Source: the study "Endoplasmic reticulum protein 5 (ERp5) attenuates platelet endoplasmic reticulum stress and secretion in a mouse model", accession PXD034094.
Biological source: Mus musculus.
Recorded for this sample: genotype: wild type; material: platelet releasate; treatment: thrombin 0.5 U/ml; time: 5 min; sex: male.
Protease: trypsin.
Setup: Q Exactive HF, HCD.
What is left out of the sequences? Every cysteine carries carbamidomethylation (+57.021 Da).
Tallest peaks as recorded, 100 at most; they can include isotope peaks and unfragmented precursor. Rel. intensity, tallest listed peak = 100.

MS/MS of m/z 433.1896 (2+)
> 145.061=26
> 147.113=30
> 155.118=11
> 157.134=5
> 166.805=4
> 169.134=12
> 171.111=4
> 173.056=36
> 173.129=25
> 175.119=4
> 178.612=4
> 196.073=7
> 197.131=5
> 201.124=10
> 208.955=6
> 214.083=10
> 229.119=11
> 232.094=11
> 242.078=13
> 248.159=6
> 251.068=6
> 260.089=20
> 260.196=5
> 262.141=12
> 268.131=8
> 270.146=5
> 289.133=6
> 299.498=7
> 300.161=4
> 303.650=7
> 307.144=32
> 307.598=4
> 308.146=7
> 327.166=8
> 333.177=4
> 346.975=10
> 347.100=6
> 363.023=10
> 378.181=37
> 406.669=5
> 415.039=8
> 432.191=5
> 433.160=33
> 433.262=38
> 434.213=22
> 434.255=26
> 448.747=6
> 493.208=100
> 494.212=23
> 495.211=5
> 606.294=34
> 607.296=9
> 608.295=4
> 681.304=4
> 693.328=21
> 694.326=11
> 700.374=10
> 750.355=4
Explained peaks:
* 147.11 = y1
* 307.14 = y2
* 378.18 = y3
* 493.21 = y4
* 606.29 = y5
* 303.65 = y5^2
* 693.33 = y6
* 173.06 = b2
* 260.09 = b3
* 289.13 = y2-18
* 242.08 = b3-18
* 145.06 = a2
* 232.09 = a3
* 173.13 = int SI-28
* 201.12 = int SI
* 229.12 = int ID
* 347.10 = int DAC
* 308.15 = y2 isotope
* 494.21 = y4 isotope
* 495.21 = y4 2nd isotope
* 607.30 = y5 isotope
* 608.30 = y5 2nd isotope
* 694.33 = y6 isotope
Candidate: DGSIDACK
Posterior probability: 0.99
Modifications: only the fixed ones | Formula: C33H56N10O15S | Monoisotopic mass: 864.3647 Da | Precursor error: -0.1 ppm | Share of listed intensity explained: 60% | Bond coverage: 6 of 7 | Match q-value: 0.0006 | Source protein: Complement factor I (Cfi, Q61129) | Measured neutral mass: 864.365 Da | Order taken from the database: D1-G2